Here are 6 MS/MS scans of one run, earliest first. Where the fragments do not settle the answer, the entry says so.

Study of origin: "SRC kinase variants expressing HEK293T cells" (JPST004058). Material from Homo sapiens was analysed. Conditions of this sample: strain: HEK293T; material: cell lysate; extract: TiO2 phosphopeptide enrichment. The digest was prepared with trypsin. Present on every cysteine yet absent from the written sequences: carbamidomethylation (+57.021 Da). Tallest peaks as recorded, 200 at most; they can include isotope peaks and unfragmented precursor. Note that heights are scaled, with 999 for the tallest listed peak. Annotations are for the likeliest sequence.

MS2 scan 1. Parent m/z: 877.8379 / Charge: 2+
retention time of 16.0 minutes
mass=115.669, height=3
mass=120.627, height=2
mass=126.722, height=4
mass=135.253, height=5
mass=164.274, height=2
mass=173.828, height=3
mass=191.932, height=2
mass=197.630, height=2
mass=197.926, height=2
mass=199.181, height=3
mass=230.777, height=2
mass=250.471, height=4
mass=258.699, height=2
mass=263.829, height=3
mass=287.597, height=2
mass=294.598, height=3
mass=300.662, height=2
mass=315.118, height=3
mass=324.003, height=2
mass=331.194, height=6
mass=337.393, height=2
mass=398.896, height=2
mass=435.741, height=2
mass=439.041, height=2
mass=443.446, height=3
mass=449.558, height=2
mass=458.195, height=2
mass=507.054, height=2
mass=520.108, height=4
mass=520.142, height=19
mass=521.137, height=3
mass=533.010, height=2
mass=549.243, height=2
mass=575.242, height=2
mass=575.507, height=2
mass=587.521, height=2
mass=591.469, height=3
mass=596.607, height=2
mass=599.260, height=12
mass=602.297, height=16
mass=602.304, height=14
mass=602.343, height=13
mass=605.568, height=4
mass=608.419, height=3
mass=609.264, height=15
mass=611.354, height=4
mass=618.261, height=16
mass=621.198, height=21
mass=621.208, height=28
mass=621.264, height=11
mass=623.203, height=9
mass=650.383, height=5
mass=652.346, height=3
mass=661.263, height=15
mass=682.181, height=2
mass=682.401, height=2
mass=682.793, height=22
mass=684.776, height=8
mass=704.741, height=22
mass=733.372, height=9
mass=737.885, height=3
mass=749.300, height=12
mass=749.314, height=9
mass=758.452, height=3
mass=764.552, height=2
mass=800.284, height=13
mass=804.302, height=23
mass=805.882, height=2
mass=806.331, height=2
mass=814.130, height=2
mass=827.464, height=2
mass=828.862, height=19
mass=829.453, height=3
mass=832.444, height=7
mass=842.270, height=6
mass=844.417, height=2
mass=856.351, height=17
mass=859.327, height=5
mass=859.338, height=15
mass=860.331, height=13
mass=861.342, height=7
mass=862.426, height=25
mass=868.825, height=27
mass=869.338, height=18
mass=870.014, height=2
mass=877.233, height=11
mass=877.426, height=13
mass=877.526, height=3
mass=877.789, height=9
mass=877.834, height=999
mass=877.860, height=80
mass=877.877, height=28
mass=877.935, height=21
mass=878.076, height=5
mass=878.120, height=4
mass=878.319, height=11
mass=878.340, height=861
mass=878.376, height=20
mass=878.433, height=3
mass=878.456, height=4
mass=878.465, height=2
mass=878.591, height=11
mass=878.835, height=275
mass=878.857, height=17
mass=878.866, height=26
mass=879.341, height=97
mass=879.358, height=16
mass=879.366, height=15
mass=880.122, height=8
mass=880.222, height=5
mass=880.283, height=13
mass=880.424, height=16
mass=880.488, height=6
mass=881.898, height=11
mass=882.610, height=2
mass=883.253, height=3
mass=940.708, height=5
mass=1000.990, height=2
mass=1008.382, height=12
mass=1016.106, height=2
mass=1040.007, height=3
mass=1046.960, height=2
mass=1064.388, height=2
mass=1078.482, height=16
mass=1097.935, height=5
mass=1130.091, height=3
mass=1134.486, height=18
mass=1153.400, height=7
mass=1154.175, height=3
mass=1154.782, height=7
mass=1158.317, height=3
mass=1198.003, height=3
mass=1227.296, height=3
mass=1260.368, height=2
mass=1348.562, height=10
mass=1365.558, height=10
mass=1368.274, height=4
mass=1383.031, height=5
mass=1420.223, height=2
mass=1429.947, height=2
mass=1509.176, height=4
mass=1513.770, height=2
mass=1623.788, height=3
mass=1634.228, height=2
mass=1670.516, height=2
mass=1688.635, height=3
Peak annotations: 331.194 [y3], 520.142 [b3], 609.264 [y10-18(2+)], 618.261 [y10(2+)], 621.198 [b4], 661.263 [y5], 682.793 [y11(2+)], 749.300 [b5], 804.302 [y12(2+)], 828.862 [p-98(2+)], 859.327 [y7-18], 868.825 [p-18(2+)], 869.338 [p-17(2+)], 877.834 [p(2+)], 1134.486 [y9]
Potential peptides:
  FY(ph)ETKEESY(ph)SPSK 90%
Calculated monoisotopic mass: 1753.6525 Da
Bonds covered: 7 of 12
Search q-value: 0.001
Protein: Remodeling and spacing factor 1 (RSF1, Q96T23)

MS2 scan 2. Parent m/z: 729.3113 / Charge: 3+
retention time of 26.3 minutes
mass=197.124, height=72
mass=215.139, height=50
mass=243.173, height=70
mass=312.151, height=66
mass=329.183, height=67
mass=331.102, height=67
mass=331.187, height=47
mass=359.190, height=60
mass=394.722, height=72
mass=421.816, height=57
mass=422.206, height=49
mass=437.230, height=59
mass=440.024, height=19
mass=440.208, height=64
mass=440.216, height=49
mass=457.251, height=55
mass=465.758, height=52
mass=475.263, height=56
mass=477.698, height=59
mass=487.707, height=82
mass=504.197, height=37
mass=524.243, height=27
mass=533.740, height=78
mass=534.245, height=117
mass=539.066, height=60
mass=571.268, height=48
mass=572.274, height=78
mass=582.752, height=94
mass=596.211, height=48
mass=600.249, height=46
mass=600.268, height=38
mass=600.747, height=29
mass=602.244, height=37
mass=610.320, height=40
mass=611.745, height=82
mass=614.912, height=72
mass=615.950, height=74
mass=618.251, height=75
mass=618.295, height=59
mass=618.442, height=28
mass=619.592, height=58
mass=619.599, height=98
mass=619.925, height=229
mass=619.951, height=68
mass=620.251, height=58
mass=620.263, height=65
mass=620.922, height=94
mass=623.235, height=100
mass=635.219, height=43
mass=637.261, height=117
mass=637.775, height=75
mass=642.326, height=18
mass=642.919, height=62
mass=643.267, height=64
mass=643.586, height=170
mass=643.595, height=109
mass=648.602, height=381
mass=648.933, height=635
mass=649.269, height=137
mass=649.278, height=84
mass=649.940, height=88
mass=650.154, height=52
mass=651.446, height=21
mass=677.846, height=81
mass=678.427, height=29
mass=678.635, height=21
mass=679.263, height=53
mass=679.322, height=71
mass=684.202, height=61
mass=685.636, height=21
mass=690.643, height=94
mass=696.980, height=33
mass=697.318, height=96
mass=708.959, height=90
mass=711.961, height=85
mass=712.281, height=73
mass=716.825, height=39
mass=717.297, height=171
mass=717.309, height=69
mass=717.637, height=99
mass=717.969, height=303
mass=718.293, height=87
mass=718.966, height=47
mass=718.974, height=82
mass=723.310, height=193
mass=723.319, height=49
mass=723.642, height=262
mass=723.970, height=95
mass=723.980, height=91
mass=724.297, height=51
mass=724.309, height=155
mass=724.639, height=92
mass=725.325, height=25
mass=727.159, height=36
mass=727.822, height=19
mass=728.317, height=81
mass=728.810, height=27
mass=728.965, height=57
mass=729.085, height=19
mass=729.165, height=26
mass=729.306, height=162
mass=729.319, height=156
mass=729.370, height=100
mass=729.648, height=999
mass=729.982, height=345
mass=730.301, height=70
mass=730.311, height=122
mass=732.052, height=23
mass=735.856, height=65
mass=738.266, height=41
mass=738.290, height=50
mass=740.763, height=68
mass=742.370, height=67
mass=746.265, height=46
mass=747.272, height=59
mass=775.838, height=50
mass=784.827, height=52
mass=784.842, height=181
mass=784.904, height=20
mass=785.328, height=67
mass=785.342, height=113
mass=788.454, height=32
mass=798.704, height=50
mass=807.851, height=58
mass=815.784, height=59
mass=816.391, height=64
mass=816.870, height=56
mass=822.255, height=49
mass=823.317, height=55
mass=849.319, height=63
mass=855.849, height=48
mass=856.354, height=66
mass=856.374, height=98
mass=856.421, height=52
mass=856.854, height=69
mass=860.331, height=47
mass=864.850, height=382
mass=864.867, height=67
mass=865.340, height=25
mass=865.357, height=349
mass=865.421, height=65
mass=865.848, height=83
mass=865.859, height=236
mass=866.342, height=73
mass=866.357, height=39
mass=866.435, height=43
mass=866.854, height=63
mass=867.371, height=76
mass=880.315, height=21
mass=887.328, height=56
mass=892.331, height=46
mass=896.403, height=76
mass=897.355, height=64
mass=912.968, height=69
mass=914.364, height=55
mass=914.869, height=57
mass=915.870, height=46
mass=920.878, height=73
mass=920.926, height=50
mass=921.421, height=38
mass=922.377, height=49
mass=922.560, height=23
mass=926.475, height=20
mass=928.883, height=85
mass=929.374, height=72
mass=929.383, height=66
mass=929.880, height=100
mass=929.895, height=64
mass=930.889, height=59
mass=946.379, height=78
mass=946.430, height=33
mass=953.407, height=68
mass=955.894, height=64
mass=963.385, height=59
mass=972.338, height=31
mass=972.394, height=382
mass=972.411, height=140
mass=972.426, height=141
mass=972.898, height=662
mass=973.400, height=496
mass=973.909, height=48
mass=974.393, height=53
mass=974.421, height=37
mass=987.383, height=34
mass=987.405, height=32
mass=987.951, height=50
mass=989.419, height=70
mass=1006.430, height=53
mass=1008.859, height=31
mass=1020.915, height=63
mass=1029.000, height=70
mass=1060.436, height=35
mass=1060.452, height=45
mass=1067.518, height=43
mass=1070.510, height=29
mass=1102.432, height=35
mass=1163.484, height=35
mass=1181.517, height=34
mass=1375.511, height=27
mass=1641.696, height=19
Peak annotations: 215.139 [a2], 312.151 [b3-18], 329.183 [int(LSQ)], 359.190 [y3], 440.208 [b4-18], 533.740 [y9(2+)], 571.268 [y5], 582.752 [y10-17(2+)], 600.249 [b5-18], 618.251 [b5], 619.592 [y15(3+)], 648.602 [y16(3+)], 648.933 [y16(3+) isotope], 649.269 [y16(3+) 2nd isotope], 723.310 [p-18(3+)], 723.642 [p-18(3+) isotope], 723.980 [p-18(3+) 2nd isotope], 724.309 [p-18(3+) 3rd isotope], 729.306 [p(3+)], 735.856 [y13-98(2+)], 738.266 [y6], 775.838 [y13-18(2+)], 784.842 [y13(2+)], 785.342 [y13(2+) isotope], 807.851 [b14-98(2+)], 855.849 [y14-18(2+)], 856.354 [y14-17(2+)], 856.854 [y14-17(2+) isotope], 864.850 [y14(2+)], 865.357 [y14(2+) isotope], 865.859 [y14(2+) 2nd isotope], 866.357 [y14(2+) 3rd isotope], 892.331 [b7], 914.364 [b15(2+)], 914.869 [b15(2+) isotope], 928.883 [y15(2+)], 929.383 [y15(2+) isotope], 929.880 [y15(2+) 2nd isotope], 953.407 [y8], 963.385 [y16-18(2+)], 972.394 [y16(2+)], 972.898 [y16(2+) isotope], 973.400 [y16(2+) 2nd isotope], 973.909 [y16(2+) 3rd isotope], 987.405 [b8-18], 1102.432 [b9-18], 1163.484 [y10-18], 1181.517 [y10]
Potential peptides:
  ELSQCNCIDLSKS(ph)PDPDK 75%
  ELSQCNCIDLS(ph)KSPDPDK 15%
Protein: Terminal uridylyltransferase 4 (TUT4, Q5TAX3)

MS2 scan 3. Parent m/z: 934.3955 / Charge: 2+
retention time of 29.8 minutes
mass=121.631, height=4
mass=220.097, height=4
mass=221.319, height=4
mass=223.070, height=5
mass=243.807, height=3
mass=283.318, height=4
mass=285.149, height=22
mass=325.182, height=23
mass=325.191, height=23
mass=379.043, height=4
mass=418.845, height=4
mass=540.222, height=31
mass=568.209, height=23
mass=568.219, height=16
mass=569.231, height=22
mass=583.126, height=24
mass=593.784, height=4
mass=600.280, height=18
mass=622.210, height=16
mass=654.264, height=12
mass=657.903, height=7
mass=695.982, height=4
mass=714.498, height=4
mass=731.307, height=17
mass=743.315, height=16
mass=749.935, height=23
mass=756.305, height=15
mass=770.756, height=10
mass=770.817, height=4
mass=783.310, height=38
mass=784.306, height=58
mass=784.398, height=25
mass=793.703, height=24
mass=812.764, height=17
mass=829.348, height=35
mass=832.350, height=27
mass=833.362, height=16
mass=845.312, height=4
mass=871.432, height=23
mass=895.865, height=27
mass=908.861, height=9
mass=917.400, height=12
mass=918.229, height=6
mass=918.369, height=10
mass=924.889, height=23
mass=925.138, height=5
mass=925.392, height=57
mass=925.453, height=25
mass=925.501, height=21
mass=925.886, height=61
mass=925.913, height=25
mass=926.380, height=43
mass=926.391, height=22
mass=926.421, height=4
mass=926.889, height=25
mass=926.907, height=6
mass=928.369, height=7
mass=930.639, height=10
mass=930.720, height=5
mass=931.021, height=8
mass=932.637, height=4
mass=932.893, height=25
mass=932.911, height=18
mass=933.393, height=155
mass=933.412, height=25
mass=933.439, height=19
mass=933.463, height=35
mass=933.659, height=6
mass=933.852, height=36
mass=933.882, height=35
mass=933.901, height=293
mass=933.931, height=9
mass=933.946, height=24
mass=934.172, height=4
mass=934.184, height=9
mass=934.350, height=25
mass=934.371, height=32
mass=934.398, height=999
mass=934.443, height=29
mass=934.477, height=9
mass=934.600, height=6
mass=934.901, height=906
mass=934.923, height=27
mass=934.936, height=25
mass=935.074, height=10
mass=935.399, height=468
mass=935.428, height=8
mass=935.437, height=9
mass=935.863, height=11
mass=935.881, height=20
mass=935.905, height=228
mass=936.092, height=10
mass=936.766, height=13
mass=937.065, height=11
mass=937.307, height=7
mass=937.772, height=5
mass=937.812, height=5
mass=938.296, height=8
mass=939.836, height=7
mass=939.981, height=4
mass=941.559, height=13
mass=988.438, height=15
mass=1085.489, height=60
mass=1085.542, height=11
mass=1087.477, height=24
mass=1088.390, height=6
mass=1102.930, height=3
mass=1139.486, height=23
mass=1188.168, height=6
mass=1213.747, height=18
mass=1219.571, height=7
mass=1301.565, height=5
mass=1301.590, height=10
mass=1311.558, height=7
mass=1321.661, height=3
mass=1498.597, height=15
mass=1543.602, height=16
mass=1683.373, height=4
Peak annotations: 325.191 [b3], 540.222 [a4], 568.219 [b4], 600.280 [y5], 731.307 [y6], 783.310 [b6], 917.400 [y7], 925.392 [p-18(2+)], 925.886 [p-18(2+) isotope], 926.380 [p-18(2+) 2nd isotope], 926.391 [p-18(2+) 2nd isotope], 926.889 [p-18(2+) 3rd isotope], 934.398 [p(2+)], 988.438 [y8], 1085.489 [y9], 1543.602 [y12]
Potential peptides:
  NPIY(ph)SQPAWMNDSHK 99%
Calculated monoisotopic mass: 1866.7760 Da
Bonds covered: 7 of 14
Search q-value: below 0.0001
Protein: Terminal uridylyltransferase 7 (TUT7, Q5VYS8)

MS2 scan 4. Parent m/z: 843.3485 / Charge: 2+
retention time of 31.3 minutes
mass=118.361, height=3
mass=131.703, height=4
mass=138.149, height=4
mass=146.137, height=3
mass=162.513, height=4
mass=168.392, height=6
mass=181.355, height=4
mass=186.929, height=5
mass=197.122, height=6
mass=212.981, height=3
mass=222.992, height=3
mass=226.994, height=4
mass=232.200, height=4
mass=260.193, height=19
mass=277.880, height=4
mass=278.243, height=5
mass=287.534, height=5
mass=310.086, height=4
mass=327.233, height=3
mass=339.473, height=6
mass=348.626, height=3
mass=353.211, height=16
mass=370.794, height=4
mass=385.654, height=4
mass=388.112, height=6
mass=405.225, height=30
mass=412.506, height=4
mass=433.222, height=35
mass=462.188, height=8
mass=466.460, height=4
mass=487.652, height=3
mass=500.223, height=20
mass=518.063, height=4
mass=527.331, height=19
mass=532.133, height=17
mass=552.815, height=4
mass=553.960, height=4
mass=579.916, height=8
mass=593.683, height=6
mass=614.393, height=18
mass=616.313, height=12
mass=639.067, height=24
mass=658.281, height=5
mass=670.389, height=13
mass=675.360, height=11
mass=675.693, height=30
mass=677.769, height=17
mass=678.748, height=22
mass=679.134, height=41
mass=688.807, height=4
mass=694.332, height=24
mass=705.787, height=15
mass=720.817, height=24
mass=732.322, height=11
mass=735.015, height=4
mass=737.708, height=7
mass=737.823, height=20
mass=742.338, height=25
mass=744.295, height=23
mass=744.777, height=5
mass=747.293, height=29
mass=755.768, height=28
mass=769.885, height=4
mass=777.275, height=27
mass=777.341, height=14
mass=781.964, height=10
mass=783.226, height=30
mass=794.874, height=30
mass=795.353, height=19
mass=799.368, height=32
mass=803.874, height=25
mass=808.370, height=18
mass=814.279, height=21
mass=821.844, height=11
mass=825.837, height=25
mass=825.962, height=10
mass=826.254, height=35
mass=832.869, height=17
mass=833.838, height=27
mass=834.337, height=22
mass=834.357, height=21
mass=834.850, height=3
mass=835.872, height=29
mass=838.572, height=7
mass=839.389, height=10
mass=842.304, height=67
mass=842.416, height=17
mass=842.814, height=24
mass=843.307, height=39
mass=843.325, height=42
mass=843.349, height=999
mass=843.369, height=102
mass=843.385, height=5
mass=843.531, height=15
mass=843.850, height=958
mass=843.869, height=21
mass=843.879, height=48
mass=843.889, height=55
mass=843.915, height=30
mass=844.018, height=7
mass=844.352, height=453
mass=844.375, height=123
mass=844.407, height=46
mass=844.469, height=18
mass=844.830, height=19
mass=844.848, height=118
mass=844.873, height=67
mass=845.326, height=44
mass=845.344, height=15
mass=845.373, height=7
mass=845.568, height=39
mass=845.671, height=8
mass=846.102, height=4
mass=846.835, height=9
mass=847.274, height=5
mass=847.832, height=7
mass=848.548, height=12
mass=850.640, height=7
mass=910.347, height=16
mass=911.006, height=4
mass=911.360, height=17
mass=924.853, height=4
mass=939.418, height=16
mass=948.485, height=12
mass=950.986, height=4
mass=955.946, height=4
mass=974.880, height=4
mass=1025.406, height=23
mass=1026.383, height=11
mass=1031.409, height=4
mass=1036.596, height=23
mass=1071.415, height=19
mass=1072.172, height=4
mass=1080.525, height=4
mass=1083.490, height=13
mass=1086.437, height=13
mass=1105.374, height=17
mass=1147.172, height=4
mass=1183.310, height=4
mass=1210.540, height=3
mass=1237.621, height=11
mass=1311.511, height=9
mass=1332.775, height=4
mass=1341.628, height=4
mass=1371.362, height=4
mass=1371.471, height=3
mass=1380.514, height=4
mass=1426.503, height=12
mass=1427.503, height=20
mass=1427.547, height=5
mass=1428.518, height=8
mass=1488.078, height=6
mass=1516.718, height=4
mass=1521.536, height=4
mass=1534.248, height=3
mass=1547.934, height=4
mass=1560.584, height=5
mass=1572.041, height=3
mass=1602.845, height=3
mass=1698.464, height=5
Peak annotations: 260.193 [y2], 405.225 [a3], 433.222 [b3], 747.293 [y5], 834.357 [p-18(2+)], 843.349 [p(2+)], 910.347 [y6], 939.418 [b7], 1025.406 [y7], 1426.503 [b10], 1427.503 [b10 isotope], 1428.518 [b10 2nd isotope]
Potential peptides:
  FERPMDYY(ph)EDLK 90%
Calculated monoisotopic mass: 1684.6844 Da
Bonds covered: 5 of 11
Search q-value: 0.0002
Protein: Nectin-3 (NECTIN3, Q9NQS3)

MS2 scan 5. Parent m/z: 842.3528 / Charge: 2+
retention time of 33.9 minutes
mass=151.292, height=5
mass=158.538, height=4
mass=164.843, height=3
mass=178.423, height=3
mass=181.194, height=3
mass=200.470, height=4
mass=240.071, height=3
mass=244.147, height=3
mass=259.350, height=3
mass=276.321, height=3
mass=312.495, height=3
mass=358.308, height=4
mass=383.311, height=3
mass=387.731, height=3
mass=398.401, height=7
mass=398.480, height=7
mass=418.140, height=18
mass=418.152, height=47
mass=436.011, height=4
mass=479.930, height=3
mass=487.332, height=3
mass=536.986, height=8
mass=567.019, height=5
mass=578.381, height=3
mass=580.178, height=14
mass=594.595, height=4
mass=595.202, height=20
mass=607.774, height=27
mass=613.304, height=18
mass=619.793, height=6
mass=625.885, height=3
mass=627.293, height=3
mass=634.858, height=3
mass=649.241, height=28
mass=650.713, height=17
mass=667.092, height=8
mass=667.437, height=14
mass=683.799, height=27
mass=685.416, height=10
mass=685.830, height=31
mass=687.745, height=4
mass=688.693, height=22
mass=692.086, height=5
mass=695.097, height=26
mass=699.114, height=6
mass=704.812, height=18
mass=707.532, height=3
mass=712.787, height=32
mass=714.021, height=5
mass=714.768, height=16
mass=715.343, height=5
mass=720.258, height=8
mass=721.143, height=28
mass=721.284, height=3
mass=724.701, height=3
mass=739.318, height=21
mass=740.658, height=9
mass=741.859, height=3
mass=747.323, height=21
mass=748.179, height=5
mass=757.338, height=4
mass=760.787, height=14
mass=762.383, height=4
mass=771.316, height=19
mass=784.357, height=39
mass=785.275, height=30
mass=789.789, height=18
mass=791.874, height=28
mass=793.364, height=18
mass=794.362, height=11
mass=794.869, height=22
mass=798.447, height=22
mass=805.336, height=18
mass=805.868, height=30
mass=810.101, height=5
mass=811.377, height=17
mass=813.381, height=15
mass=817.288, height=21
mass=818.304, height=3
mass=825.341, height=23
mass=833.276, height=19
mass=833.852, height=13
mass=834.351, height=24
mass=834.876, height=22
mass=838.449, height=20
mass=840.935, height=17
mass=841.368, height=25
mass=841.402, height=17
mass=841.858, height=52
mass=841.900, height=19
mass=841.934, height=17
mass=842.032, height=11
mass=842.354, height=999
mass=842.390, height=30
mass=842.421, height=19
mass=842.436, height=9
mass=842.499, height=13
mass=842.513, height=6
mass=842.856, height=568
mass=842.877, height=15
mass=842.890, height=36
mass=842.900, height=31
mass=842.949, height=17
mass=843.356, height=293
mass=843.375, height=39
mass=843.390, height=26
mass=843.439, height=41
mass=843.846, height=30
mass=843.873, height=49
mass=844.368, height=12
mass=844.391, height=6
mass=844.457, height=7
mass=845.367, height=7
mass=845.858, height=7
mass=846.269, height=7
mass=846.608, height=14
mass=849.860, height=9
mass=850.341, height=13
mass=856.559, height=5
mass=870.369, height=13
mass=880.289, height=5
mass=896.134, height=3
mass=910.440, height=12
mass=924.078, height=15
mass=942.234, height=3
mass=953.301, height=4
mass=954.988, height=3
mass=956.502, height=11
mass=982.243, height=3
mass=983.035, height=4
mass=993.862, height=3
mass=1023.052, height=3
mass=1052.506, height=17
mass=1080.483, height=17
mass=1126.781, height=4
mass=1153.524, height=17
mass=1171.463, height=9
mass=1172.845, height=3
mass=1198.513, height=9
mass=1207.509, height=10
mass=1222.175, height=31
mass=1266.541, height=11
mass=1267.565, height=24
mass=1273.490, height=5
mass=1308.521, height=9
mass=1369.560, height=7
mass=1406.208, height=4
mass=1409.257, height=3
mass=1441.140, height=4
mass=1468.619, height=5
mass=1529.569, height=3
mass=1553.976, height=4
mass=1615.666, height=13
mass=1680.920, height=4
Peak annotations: 418.152 [y2], 739.318 [b5], 793.364 [p-98(2+)], 833.852 [p-17(2+)], 834.351 [p-17(2+) isotope], 842.354 [p(2+)], 870.369 [b6], 1080.483 [b8], 1171.463 [y9], 1266.541 [b10]
Potential peptides:
  Y(ph)IRPEMPIADY(ph)R 90%
Calculated monoisotopic mass: 1682.6929 Da
Bonds covered: 5 of 11
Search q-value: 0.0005
Protein: Apoptosis-enhancing nuclease (AEN, Q8WTP8)

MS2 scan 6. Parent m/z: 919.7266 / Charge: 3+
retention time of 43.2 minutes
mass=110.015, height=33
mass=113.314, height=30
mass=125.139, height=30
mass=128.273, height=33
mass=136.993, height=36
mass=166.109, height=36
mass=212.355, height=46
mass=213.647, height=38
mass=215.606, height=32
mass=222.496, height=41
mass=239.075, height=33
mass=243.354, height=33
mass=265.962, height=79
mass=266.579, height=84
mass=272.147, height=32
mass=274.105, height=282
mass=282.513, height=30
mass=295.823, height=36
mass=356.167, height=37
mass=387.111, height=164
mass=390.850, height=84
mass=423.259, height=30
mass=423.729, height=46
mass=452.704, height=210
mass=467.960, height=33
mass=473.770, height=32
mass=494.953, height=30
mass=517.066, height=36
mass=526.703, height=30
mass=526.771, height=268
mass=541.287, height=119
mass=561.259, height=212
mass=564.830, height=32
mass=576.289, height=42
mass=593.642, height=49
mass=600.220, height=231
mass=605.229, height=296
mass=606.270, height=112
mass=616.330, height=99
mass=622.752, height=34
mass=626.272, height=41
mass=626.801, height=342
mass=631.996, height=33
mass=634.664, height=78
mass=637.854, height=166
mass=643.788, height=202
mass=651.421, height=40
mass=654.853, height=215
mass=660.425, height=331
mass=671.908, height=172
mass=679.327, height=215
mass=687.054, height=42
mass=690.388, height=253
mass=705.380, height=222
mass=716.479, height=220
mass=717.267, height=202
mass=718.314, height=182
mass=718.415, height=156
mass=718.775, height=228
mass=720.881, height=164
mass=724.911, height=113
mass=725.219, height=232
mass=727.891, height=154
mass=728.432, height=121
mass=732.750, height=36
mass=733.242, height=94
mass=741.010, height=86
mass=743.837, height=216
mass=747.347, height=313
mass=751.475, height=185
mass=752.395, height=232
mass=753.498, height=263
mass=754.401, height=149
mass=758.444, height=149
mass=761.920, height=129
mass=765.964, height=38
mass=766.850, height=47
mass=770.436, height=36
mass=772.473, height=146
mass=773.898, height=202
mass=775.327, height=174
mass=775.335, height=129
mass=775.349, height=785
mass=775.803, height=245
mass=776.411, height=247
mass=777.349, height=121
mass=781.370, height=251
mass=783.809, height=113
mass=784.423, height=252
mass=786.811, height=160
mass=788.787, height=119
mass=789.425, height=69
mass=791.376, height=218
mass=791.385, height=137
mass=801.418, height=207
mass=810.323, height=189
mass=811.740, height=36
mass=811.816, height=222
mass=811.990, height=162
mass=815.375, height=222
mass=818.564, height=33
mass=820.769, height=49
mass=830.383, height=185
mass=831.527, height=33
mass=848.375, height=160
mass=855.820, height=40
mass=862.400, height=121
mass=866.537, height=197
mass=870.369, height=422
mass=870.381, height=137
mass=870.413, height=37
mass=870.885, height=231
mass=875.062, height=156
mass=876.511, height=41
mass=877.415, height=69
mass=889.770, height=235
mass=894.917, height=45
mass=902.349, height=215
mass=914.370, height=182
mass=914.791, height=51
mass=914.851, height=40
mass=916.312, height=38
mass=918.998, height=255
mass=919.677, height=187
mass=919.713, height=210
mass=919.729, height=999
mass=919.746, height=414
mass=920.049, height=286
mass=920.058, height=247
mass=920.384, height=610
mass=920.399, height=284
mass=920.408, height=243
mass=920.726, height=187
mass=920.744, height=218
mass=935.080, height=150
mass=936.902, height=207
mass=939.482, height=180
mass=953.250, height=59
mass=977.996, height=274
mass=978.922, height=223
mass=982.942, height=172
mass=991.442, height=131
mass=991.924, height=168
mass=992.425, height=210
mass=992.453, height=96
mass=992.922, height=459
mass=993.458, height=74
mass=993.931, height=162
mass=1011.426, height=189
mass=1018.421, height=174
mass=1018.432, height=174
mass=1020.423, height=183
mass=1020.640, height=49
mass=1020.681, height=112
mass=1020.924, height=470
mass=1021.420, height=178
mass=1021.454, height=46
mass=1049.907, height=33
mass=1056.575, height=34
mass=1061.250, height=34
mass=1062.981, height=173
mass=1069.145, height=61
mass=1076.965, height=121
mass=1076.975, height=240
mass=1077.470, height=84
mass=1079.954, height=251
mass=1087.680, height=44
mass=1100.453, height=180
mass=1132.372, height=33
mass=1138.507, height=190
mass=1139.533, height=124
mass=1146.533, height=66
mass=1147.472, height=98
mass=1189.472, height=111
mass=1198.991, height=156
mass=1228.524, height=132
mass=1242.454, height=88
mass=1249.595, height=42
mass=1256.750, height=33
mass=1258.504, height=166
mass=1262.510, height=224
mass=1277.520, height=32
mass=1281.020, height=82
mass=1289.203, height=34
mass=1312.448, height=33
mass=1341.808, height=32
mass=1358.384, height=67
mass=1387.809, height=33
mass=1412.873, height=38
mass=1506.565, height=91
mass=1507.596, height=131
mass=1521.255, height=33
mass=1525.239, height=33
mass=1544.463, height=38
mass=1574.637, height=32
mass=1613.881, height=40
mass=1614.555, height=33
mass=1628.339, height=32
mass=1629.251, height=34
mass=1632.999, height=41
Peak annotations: 605.229 [y4], 718.314 [y5], 775.335 [y6], 810.323 [y13(2+)], 870.369 [b14(2+)], 991.442 [b8], 991.924 [b16(2+)], 992.425 [b16(2+) isotope], 992.453 [b8 isotope], 992.922 [b16(2+) 2nd isotope], 993.458 [b8 2nd isotope], 1011.426 [b17-18(2+)], 1018.421 [y8], 1020.423 [b17(2+)], 1076.965 [b18(2+)], 1077.470 [b18(2+) isotope], 1138.507 [b9], 1147.472 [y9], 1189.472 [b19-18(2+)], 1258.504 [y10-18], 1262.510 [b20(2+)], 1506.565 [y12]
Potential peptides:
  EAQRDYLDFLDDEEDQGIY(ph)QSK 90%
Calculated monoisotopic mass: 2756.1491 Da
Bonds covered: 9 of 21
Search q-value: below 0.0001
Protein: DNA replication licensing factor MCM3 (MCM3, P25205)